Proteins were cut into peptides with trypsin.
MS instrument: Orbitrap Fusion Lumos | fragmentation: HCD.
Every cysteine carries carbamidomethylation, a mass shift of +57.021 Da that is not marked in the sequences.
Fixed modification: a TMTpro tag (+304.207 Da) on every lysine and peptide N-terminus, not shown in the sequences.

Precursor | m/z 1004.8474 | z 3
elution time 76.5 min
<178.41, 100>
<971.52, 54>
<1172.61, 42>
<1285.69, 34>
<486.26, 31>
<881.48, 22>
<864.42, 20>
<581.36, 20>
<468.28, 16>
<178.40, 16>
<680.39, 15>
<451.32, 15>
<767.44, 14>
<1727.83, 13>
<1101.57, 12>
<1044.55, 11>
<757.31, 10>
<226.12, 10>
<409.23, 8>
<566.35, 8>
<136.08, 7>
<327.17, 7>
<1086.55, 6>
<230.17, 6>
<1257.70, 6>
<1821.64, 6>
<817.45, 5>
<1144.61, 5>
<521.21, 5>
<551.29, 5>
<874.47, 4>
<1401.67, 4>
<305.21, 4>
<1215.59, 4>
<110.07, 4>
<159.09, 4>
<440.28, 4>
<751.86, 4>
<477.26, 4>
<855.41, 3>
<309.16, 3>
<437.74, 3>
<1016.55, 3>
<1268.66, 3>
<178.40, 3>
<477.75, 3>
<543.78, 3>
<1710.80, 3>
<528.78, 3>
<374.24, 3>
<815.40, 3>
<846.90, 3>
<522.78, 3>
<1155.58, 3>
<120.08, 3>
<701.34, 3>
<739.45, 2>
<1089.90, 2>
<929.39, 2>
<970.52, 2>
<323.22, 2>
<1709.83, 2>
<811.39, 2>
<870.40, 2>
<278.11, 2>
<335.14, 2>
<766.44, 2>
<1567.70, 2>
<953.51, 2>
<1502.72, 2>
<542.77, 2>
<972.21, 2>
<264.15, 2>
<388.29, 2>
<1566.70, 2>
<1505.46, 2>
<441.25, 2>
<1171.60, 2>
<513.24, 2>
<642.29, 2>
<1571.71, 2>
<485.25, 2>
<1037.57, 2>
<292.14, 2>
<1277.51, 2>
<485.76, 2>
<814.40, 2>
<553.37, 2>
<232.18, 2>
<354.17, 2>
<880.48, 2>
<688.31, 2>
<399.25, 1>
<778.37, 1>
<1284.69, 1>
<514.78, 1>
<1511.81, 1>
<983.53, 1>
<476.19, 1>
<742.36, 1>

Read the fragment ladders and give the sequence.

The 3+ precursor at m/z 1004.8474 corresponds to a neutral mass of 3011.520 Da.

y ladder as read from the C-terminus, with water plus a proton (19.018) as the base:
y1 451.32: +432.30 = K(+304.21)
y2 566.35: +115.03 = D
y3 680.39: +114.04 = N
y4 817.45: +137.06 = H
y5 874.47: +57.02 = G
y6 971.52: +97.05 = P
y7 1086.55: +115.03 = D
y8 1215.59: +129.04 = E
y9 1401.67: +186.08 = W
y10 1502.72: +101.05 = T
y12 1727.83: +225.11 = a gap consistent with P + Q
End of the y ladder to MH+: 1284.70 = a gap that this step does not resolve

b series from the N-terminal end, starting value H+ (1.007):
b1 468.28: +467.27 = Y with the terminal +304.21
b2 581.36: +113.08 = L/I
b3 767.44: +186.08 = W
b4 881.48: +114.04 = N
b5 1044.55: +163.07 = Y
b6 1101.57: +57.02 = G
b7 1172.61: +71.04 = A
b8 1285.69: +113.08 = L/I

Together the steps give YLWNYGAL<225.11>TWEDPGHNDK, with each open stretch written as its mass. Any L could be I.

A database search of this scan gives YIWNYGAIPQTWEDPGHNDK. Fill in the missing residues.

Gap 225.11 -> PQ (225.111)
Whole peptide: calculated 3011.506 Da, measured 3011.520.

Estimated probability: 99%
Peak labels:
971.52,y6
1172.61,b7
1285.69,b8
486.26,y6++
881.48,b4
864.42,y12++
581.36,b2
468.28,b1
680.39,y3
451.32,y1
767.44,b3
1727.83,y12
1101.57,b6
1044.55,b5
757.31,internal-PQTWED
226.12,internal-PQ
409.23,y4++
566.35,y2
136.08,immonium Y
327.17,internal-PQT
1086.55,y7
1257.70,a8
817.45,y4
1144.61,a7
521.21,internal-PGHND
874.47,y5
1401.67,y9
305.21,tag ion
1215.59,y8
110.07,immonium H
159.09,immonium W
440.28,a1
751.86,y10++
477.26,y6-H2O++
855.41,y12-H2O++
309.16,internal-PQT-H2O
437.74,y5++
1016.55,a5
1268.66,b8-NH3
477.75,y6-NH3++
543.78,y7++
1710.80,y12-NH3
1155.58,b7-NH3
701.34,y9++
739.45,a3
1709.83,y12-H2O
811.39,y18+++
278.11,internal-NY
335.14,internal-NYG
953.51,y6-H2O
1502.72,y10
513.24,internal-PQTW
642.29,internal-PQTWE
292.14,internal-PGH
553.37,a2